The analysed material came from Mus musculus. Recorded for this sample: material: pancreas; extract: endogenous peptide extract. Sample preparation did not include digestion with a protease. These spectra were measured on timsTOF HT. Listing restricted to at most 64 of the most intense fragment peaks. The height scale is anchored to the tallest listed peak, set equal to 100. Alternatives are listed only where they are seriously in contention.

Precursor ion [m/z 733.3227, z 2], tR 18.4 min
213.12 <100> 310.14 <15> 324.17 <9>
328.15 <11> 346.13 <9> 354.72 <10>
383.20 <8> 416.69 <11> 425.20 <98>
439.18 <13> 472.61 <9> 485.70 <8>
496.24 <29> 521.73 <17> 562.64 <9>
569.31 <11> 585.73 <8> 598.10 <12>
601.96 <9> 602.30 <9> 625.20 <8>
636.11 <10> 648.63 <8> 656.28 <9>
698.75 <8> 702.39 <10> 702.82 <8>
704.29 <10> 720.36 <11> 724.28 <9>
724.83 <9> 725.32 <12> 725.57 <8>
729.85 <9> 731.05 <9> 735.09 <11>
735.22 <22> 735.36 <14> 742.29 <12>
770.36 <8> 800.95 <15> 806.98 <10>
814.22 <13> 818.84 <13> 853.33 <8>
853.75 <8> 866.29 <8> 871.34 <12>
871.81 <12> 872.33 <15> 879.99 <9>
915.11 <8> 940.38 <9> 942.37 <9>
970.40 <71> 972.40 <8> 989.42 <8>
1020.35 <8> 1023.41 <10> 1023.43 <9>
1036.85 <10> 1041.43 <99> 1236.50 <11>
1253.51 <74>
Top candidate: TPPEDDSEVAPDPP (prob. 0.99)
PTMs: none
Molecular formula: C62H92N14O27
Calculated mass: 1464.6256 Da
Error: +3.6 ppm
Share of listed intensity explained: 52%
Cleavages seen: 7 of 13
Taxon: Mus musculus
Order not shown by the fragments: T1-E4, D5-S7
Assigned peaks: y2 = 213.12 | y3 = 328.15 | y5 = 496.24 | b4 = 425.20 | b7 = 742.29 | b8 = 871.34 | b9 = 970.40 | b10 = 1041.43 | b12 = 1253.51 | y3-H2O = 310.14 | b7-H2O = 724.28 | b8-H2O = 853.33 | b10-H2O = 1023.43 | internal PPED = 439.18